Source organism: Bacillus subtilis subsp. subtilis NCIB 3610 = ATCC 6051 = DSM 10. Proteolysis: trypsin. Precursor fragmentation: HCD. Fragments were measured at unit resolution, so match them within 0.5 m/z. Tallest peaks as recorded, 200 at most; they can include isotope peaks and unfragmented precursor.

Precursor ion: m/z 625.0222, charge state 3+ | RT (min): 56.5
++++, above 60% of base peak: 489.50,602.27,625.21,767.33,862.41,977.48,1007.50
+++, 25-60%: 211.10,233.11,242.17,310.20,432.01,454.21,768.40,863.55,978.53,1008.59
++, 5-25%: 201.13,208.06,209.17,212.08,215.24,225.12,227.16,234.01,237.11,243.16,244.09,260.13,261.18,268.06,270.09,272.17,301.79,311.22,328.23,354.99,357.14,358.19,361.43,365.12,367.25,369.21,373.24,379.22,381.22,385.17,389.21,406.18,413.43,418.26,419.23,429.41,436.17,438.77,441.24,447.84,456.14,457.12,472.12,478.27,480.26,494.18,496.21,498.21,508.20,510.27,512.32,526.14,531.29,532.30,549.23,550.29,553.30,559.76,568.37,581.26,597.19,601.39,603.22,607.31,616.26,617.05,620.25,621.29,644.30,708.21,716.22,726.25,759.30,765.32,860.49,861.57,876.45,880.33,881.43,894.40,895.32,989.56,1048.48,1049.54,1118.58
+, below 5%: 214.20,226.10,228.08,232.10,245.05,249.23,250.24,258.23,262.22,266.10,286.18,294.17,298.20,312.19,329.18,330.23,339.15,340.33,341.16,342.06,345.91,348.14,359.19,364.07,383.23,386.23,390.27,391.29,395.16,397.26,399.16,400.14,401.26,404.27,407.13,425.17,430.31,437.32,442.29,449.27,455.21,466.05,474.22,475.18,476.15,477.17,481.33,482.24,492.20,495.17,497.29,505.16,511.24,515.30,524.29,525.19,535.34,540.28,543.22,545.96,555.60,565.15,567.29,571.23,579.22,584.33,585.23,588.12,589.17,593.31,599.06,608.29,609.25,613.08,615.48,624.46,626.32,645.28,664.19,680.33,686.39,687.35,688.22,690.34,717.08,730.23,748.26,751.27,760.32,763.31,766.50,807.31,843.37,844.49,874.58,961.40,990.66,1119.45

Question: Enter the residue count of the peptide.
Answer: It contains 17 residues.

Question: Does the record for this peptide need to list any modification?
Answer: Yes, report carbamidomethylation on C15.

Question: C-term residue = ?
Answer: Residue: lysine (K).

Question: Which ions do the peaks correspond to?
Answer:
y(3) 406.18
y(5) 602.27
y(6) 765.32
y(7) 862.41
y(7)++ 432.01
y(9) 1048.48
y(16)++ 880.33
b(2) 215.24
b(3) 328.23
b(4) 441.24
b(8)++ 413.43
b(3)-H2O 310.20
b(6)-H2O 607.31
y(3) M+1 407.13
b(4) M+1 442.29
y(5) M+1 603.22
b(6)-H2O M+1 608.29
y(6) M+1 766.50
y(7) M+1 863.55
y(9) M+1 1049.54

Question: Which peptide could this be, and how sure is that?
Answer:
  LTLLPSTVSVPYPVC[+57.0215]VK (very strong)

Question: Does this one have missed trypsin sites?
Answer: Zero missed sites.

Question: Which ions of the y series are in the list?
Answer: y3, y5, y6, y7, y9 and y16.

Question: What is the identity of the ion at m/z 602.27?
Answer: Ion: y(5). m/z: 602.27. Corresponds to the last 5 residues (PVCVK), charge 1+.

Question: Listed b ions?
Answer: b2, b3, b4 and b8.